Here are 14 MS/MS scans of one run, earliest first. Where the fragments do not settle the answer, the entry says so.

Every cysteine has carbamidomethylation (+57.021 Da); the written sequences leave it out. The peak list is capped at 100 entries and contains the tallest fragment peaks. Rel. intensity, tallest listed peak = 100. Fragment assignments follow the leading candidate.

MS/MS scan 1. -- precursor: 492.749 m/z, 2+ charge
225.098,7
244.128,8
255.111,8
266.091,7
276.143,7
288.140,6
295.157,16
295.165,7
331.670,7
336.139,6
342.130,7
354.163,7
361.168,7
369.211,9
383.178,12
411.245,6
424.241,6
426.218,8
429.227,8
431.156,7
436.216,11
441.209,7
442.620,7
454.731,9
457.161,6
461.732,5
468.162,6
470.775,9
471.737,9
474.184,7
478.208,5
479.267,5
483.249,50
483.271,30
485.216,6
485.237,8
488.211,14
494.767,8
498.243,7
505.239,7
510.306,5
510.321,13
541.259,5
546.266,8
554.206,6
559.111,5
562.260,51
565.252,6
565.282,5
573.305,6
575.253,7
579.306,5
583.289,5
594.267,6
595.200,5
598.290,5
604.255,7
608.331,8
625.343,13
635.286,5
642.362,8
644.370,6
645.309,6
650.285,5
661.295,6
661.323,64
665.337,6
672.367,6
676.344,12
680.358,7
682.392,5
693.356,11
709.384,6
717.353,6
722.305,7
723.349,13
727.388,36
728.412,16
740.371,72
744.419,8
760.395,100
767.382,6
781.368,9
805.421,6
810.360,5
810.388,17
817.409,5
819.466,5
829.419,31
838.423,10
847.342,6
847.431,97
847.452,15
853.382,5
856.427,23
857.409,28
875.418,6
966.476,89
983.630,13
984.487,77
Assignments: 505.239 (y4) | 562.260 (y5) | 661.323 (y6) | 760.395 (y7) | 847.431 (y8) | 225.098 (b2) | 810.388 (b8) | 488.211 (y4-NH3) | 829.419 (y8-H2O) | 984.487 (parent)
Assignment: HSVVGNTDR - fairly confident, 95%

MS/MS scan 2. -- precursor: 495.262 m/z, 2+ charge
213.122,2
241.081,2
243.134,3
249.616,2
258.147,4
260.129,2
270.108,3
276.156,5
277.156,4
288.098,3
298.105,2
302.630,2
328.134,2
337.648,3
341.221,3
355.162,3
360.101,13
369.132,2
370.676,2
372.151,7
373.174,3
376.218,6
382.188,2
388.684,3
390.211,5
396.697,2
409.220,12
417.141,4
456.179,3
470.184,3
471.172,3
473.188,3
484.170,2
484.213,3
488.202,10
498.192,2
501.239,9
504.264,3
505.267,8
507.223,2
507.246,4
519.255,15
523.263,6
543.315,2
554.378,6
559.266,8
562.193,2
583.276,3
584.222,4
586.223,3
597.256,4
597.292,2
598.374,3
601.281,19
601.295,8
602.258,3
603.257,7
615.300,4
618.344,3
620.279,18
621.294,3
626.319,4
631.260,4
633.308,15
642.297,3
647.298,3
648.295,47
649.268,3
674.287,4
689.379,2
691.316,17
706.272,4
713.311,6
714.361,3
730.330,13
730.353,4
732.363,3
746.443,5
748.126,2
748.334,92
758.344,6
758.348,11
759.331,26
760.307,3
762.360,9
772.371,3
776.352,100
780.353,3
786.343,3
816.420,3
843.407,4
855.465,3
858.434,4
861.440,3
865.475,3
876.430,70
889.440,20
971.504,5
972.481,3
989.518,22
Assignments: 276.156 (y2) | 504.264 (y4) | 633.308 (y5) | 748.334 (y6) | 876.430 (y7) | 601.281 (b5) | 714.361 (b6) | 843.407 (b7) | 258.147 (y2-H2O) | 615.300 (y5-H2O) | 730.330 (y6-H2O) | 583.276 (b5-H2O) | 989.518 (parent) | 360.101 (int DED) | 473.188 (int DEDI)
Assignment: IKDEDIEK - confident, 98%

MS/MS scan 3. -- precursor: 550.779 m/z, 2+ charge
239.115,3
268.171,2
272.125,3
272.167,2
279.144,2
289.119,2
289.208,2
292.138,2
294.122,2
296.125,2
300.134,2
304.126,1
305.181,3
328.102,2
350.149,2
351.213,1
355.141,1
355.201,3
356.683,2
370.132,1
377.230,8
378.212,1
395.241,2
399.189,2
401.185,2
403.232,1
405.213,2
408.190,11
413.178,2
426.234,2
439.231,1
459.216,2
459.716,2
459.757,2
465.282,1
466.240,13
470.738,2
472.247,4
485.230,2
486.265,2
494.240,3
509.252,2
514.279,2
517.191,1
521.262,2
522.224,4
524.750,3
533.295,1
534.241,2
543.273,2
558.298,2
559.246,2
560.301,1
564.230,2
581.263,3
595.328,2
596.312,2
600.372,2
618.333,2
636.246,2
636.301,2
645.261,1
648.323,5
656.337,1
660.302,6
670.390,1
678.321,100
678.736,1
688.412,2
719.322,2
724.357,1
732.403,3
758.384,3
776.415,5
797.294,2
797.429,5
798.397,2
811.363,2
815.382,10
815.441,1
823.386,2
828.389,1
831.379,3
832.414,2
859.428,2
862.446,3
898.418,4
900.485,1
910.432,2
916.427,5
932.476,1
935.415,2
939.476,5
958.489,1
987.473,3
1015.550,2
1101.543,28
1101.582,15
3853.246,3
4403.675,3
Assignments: 466.240 (y3) | 581.263 (y4) | 678.321 (y5) | 815.382 (y6) | 408.190 (y6++) | 916.427 (y7) | 987.473 (y8) | 494.240 (y8++) | 564.230 (y4-NH3) | 660.302 (y5-H2O) | 399.189 (y6-H2O++) | 898.418 (y7-H2O) | 485.230 (y8-H2O++) | 239.115 (int TH) | 350.149 (int HPD)
Assignment: LATHPDYQR - confident, 98%
Likely co-fragmented peptide: YYKVEDTGK (2+, m/z 551.78): 305.181 (y3) | 648.323 (y6) | 776.415 (y7) | 939.476 (y8)

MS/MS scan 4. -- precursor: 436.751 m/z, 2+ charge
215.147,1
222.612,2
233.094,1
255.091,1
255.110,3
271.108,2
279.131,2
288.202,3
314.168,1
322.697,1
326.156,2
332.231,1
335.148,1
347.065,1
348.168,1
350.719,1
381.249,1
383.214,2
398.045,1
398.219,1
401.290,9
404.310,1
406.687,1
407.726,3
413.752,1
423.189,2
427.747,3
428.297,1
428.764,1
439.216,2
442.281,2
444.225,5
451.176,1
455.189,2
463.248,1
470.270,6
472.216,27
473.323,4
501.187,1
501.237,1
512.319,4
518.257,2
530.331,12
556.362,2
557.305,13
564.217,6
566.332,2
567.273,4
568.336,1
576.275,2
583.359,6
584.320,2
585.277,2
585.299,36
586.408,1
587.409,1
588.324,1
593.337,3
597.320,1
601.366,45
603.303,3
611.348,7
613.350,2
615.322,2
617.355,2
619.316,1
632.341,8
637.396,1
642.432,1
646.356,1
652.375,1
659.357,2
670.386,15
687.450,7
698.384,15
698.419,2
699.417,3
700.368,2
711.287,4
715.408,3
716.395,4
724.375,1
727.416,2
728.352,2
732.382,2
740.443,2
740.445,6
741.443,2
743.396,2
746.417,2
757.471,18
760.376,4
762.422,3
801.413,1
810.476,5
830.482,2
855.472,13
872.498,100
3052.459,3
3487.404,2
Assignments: 288.202 (y2) | 401.290 (y3) | 530.331 (y4) | 601.366 (y5) | 757.471 (y6) | 472.216 (b4) | 585.299 (b5) | 698.384 (b6) | 512.319 (y4-H2O) | 583.359 (y5-H2O) | 740.443 (y6-NH3) | 255.110 (b2-NH3) | 455.189 (b4-NH3) | 557.305 (a5) | 670.386 (a6) | 427.747 (parent-H2O++) | 872.498 (parent) | 470.270 (int RAEL)
Assignment: DRAELIR - confident, 98%

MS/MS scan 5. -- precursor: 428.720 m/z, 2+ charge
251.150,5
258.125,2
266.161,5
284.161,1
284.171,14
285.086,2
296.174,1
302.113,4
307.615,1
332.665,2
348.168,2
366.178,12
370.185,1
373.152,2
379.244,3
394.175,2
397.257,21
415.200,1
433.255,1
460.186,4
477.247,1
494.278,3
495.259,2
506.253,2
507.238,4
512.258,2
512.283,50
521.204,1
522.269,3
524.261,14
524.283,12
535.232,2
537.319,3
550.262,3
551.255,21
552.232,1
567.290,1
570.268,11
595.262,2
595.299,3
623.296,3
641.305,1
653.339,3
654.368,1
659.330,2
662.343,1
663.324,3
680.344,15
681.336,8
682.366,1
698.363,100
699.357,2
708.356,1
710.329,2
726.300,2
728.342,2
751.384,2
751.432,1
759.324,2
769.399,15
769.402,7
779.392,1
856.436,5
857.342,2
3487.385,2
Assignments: 284.171 (y2) | 397.257 (y3) | 512.283 (y4) | 698.363 (y5) | 769.399 (y6) | 460.186 (b4) | 710.329 (b6) | 266.161 (y2-H2O) | 379.244 (y3-H2O) | 494.278 (y4-H2O) | 495.259 (y4-NH3) | 680.344 (y5-H2O) | 681.336 (y5-NH3) | 751.384 (y6-H2O) | 856.436 (parent) | 251.150 (int LH) | 258.125 (int AW) | 302.113 (int WD) | 366.178 (int DLH) | 373.152 (int AWD) | 415.200 (int WDL)
Assignment: SAWDLHK - confident, 98%

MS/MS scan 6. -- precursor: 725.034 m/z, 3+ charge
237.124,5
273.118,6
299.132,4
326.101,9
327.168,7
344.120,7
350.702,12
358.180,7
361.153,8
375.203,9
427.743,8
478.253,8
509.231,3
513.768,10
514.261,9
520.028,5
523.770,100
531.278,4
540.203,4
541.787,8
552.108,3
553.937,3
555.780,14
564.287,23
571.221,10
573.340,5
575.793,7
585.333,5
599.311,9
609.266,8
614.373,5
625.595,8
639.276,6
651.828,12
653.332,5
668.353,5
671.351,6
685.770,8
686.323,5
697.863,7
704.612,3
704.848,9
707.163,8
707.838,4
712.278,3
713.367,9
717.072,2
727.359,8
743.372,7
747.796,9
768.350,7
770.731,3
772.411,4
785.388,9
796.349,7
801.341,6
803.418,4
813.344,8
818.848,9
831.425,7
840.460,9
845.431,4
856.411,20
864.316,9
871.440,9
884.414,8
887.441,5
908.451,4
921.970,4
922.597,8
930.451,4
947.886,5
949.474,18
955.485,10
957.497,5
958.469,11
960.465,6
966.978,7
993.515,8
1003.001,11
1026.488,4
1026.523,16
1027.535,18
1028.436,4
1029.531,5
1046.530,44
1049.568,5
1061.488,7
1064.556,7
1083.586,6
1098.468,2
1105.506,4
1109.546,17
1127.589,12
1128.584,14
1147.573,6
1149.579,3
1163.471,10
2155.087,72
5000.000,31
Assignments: 573.340 (y5) | 949.474 (y8) | 1046.530 (y9) | 523.770 (y9++) | 1147.573 (y10) | 840.460 (b9) | 955.485 (b10) | 478.253 (b10++) | 1026.523 (b11) | 513.768 (b11++) | 1127.589 (b12) | 564.287 (b12++) | 743.372 (b15++) | 785.388 (y7-NH3) | 653.332 (b7-NH3) | 327.168 (b7-NH3++) | 1109.546 (b12-H2O) | 555.780 (b12-NH3++) | 344.120 (int NDN) | 1027.535 (b11 M+1) | 1128.584 (b12 M+1)
Assignment: VAANKGEIGDATPFNDNVNVK - fairly confident, 90%

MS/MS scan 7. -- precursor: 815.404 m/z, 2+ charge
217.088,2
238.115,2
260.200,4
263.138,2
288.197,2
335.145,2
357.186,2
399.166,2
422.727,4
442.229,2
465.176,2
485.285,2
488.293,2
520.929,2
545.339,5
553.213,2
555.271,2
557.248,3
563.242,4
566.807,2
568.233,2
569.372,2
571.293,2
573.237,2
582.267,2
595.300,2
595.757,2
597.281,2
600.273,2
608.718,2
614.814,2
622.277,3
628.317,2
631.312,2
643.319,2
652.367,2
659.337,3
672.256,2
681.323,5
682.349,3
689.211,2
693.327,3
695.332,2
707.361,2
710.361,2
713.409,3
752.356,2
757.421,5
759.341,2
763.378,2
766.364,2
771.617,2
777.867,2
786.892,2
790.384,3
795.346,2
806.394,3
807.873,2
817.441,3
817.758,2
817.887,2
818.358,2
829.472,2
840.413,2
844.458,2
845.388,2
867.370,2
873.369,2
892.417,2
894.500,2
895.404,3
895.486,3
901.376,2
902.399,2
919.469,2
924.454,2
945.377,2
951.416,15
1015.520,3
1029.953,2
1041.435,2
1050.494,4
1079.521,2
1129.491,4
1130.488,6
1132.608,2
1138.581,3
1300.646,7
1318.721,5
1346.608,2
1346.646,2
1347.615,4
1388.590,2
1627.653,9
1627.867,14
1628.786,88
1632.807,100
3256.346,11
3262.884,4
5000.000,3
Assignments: 260.200 (y2) | 545.339 (y4) | 757.421 (y6) | 894.500 (y7) | 1300.646 (y10) | 707.361 (y11++) | 622.277 (b5) | 873.369 (b7) | 763.378 (y12-NH3++) | 845.388 (a7) | 806.394 (parent-H2O++)
Assignment: SELYENHPDWVIK - leaning, 65% / other - doubtful, 35%

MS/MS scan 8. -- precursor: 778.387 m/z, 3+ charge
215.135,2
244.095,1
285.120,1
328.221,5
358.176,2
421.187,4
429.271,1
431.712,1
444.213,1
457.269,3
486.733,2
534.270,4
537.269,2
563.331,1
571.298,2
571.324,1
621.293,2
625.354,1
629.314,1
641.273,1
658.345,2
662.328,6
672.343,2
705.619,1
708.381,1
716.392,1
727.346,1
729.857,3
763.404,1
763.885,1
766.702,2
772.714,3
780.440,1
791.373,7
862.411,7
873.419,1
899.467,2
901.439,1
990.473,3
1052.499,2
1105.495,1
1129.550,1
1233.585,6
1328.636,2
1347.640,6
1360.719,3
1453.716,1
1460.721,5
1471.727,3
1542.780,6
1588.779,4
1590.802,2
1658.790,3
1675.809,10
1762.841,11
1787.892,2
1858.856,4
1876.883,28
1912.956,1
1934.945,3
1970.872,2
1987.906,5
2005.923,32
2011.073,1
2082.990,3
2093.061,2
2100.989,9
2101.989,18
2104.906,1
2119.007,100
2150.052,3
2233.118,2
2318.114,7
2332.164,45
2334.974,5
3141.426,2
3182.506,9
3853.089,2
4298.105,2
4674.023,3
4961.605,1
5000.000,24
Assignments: 1675.809 (y14) | 1762.841 (y15) | 1876.883 (y16) | 2005.923 (y17) | 2119.007 (y18) | 215.135 (b2) | 328.221 (b3) | 457.269 (b4) | 571.298 (b5) | 658.345 (b6) | 763.885 (b14++) | 729.857 (y12-H2O++) | 1658.790 (y14-NH3) | 873.419 (y15-NH3++) | 1858.856 (y16-H2O) | 1987.906 (y17-H2O) | 2100.989 (y18-H2O) | 2101.989 (y18-NH3) | 429.271 (a4) | 772.714 (parent-NH3+++)
Assignment: TILENSAQLNKDQAEQLM(ox)DR - tentative, 50% / other - tentative, 50%

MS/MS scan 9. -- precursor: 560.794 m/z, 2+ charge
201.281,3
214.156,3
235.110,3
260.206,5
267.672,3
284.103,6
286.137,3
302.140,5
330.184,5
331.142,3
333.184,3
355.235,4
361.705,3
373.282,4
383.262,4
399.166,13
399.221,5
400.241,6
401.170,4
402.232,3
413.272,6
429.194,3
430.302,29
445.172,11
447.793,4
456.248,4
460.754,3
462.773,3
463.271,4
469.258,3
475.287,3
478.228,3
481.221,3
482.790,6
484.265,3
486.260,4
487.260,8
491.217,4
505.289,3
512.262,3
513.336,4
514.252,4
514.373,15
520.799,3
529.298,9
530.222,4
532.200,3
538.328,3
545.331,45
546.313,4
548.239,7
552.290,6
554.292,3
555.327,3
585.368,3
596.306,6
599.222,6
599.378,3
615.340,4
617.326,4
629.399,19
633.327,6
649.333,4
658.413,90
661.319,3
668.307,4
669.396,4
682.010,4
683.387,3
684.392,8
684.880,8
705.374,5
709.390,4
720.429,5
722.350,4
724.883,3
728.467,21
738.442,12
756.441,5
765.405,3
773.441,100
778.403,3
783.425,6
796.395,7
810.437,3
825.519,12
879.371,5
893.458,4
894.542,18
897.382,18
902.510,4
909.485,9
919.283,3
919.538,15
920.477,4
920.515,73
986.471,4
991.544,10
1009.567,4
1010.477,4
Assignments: 373.282 (y3) | 430.302 (y4) | 545.331 (y5) | 658.413 (y6) | 773.441 (y7) | 920.515 (y8) | 460.754 (y8++) | 991.544 (y9) | 413.272 (y4-NH3) | 445.172 (b4-H2O) | 552.290 (parent-NH3++) | 399.221 (int IDGL) | 401.170 (int DIDG) | 491.217 (int FDID)
Assignment: EAFDIDGLLK - fairly confident, 90%

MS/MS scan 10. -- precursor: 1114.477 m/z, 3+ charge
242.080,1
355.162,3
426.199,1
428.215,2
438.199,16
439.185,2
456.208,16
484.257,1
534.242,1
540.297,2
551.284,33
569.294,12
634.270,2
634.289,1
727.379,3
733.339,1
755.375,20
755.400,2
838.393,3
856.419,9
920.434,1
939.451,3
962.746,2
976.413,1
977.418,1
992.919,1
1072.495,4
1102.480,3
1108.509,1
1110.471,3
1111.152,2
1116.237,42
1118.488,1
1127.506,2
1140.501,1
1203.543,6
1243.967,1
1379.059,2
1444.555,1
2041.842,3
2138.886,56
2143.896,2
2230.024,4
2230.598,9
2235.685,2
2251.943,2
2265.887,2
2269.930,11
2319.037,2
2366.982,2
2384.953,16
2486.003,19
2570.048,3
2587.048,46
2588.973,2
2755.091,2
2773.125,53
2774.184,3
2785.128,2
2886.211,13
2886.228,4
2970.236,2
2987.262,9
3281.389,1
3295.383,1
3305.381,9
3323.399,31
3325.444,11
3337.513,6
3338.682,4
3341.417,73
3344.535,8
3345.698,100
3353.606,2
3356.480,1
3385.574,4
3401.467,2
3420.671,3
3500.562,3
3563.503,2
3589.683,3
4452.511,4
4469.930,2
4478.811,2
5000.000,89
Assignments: 856.419 (y7) | 1072.495 (y9) | 1203.543 (y10) | 992.919 (y17++) | 2138.886 (b20) | 2269.930 (b21) | 2384.953 (b22) | 2486.003 (b23) | 838.393 (y7-H2O) | 939.451 (y8-H2O) | 2251.943 (b21-H2O) | 2366.982 (b22-H2O) | 1108.509 (parent-H2O+++) | 3341.417 (parent)
Assignment: GAQQNVSNNTLTESNNDHDVMDTDEPRPSR - tentative, 40% / other - tentative, 60%

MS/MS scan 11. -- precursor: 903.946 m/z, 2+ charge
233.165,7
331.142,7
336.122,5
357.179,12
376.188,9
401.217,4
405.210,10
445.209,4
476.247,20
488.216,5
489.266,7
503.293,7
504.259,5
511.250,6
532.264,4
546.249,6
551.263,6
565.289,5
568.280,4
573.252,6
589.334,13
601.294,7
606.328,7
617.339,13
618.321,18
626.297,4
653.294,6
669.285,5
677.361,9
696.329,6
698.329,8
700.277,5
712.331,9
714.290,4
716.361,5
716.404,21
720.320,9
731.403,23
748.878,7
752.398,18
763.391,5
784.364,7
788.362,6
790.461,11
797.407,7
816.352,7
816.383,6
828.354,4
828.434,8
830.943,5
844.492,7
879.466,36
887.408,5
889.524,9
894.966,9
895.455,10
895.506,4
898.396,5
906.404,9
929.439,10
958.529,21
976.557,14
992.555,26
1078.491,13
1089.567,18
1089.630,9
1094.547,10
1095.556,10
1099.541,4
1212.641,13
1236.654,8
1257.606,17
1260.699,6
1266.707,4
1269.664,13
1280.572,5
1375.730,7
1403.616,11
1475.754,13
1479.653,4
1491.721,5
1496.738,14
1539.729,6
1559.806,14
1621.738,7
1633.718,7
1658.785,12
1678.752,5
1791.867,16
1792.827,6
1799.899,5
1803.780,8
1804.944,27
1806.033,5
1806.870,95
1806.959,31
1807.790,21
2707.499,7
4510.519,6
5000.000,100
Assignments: 405.210 (y5) | 476.247 (y6) | 589.334 (y7) | 752.398 (y8) | 1094.547 (y11) | 1257.606 (y12) | 1491.721 (y14) | 828.354 (b7) | 532.264 (b5-H2O) | 1806.870 (parent) | 1095.556 (y11 M+1)
Assignment: LAMSFYDNLYIAGGSGK - fairly confident, 90%
Likely co-fragmented peptide: FLDYGGYLYVNAGSLR (2+, m/z 904.46): 376.188 (b3) | 503.293 (y5) | 617.339 (y6) | 653.294 (b6) | 716.404 (y7) | 879.466 (y8) | 929.439 (b8) | 992.555 (y9) | 1212.641 (y11) | 1269.664 (y12)

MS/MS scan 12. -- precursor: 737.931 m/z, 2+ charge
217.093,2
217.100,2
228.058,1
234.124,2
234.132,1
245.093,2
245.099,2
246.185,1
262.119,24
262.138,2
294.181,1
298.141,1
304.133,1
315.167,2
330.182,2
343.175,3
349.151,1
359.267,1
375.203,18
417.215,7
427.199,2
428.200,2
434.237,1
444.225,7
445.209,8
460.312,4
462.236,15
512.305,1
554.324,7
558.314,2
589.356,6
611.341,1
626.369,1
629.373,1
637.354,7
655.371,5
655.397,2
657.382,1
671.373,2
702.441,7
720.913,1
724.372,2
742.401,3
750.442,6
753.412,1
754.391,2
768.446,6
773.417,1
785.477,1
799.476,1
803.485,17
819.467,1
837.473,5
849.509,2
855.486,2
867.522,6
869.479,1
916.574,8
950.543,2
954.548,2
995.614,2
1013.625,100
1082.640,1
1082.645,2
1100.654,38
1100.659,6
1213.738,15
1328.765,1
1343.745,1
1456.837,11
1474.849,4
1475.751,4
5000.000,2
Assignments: 246.185 (y2) | 359.267 (y3) | 916.574 (y8) | 1013.625 (y9) | 1100.654 (y10) | 1213.738 (y11) | 262.119 (b2) | 375.203 (b3) | 462.236 (b4) | 995.614 (y9-H2O) | 1082.645 (y10-H2O) | 655.397 (y12-H2O++) | 245.093 (b2-NH3) | 444.225 (b4-H2O) | 445.209 (b4-NH3) | 234.124 (a2) | 434.237 (a4) | 1474.849 (parent) | 315.167 (int NLS) | 655.371 (int PTTLEI)
Assignment: FNLSPTTLEIIVK - leaning, 70% / FNLSPTLTEIIVK - doubtful, 30%

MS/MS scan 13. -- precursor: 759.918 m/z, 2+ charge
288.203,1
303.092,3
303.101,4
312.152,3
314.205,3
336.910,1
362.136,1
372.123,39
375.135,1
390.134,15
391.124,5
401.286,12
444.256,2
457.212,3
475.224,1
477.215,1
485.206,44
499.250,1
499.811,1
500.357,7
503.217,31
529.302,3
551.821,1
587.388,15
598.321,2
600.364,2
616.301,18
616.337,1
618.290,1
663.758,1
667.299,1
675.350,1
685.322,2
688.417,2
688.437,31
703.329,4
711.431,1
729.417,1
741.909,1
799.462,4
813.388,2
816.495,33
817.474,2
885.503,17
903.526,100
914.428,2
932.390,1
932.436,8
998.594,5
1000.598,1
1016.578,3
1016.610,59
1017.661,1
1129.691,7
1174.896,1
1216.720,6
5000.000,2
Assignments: 288.203 (y2) | 401.286 (y3) | 500.357 (y4) | 587.388 (y5) | 688.437 (y6) | 816.495 (y7) | 703.329 (b6) | 932.436 (b8) | 799.462 (y7-NH3) | 685.322 (b6-H2O) | 813.388 (b7-H2O) | 914.428 (b8-H2O) | 314.205 (int SLL)
Assignment: (ac)-MDSLLTQTSVLIR - fairly confident, 95%

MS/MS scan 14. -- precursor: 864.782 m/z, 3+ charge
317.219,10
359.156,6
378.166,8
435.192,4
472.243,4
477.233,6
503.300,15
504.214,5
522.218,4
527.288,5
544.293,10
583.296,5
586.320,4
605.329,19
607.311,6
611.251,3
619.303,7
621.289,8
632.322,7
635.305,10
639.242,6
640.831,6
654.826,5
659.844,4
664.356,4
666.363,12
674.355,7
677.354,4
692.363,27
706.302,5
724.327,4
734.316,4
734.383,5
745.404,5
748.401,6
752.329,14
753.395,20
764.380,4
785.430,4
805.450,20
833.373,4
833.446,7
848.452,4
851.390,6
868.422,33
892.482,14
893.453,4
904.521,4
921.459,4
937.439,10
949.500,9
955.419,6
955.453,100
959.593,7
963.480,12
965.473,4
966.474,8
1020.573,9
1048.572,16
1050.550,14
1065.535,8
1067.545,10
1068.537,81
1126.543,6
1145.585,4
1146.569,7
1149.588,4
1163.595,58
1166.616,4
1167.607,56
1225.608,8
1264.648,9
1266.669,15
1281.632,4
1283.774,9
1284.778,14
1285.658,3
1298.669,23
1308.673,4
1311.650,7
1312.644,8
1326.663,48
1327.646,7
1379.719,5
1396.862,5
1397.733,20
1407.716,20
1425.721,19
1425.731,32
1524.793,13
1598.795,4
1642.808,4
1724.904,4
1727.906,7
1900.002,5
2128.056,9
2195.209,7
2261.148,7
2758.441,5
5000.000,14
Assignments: 317.219 (y3) | 503.300 (y4) | 666.363 (y5) | 753.395 (y6) | 868.422 (y7) | 955.453 (y8) | 1068.537 (y9) | 1167.607 (y10) | 1266.669 (y11) | 851.390 (y7-NH3) | 937.439 (y8-H2O) | 1149.588 (y10-H2O) | 764.380 (y13-NH3++) | 527.288 (b5-NH3) | 674.355 (b6-NH3) | 1145.585 (b11-NH3) | 654.826 (b12-NH3++) | 1407.716 (b13-NH3) | 359.156 (int SGVD) | 378.166 (int VDY) | 477.233 (int VDYV)
Assignment: SLKNTFLSGVDYVVISDSYWLGK via the M+1 peak - fairly confident, 90%

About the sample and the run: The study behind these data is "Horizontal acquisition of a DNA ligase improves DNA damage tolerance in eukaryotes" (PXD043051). Species: Adineta vaga. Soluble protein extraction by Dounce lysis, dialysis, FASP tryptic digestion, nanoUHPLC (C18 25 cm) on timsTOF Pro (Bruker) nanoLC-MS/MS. The sample: material: whole animal soluble protein extract. The proteins were cleaved with trypsin. MS/MS acquired on timsTOF Pro.